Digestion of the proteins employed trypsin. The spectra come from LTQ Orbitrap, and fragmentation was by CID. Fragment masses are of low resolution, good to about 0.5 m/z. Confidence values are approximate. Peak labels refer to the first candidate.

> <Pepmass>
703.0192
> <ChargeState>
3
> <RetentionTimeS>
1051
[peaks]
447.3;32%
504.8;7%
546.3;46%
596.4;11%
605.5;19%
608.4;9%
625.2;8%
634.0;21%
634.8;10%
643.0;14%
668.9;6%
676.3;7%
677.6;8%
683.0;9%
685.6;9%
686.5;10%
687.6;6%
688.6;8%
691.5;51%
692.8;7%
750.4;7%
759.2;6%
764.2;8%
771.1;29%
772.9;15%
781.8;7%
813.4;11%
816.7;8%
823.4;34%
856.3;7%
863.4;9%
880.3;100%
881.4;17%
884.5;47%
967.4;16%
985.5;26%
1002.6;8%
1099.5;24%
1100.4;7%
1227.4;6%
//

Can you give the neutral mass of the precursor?
Subtract 1.00728 from the m/z and multiply the result by 3: 2106.036 Da.

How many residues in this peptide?
The peptide has 19 residues.

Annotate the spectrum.
- 447.3: y4
- 546.3: y5
- 823.4: y7
- 880.3: y8
- 504.8: y9++
- 668.9: y12++
- 750.4: y13++
- 608.4: b6
- 771.1: b7
- 884.5: b8
- 985.5: b9
- 1099.5: b10
- 643.0: b12++
- 863.4: y8-NH3
- 605.5: b11-H2O++
- 634.0: b12-H2O++
- 856.3: a8
- 967.4: b18++ or b9-H2O
- 881.4: y8 isotope
- 1100.4: b10 isotope

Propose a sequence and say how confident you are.
SGGSRYYLTNKGNYVSANR
Confidence in the match: secure

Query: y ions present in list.
y4, y5, y7, y8, y9, y12 and y13.

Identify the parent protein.
Glycosyl hydrolase, family 25 (lp_1767, F9UPB8), residues 423 to 441.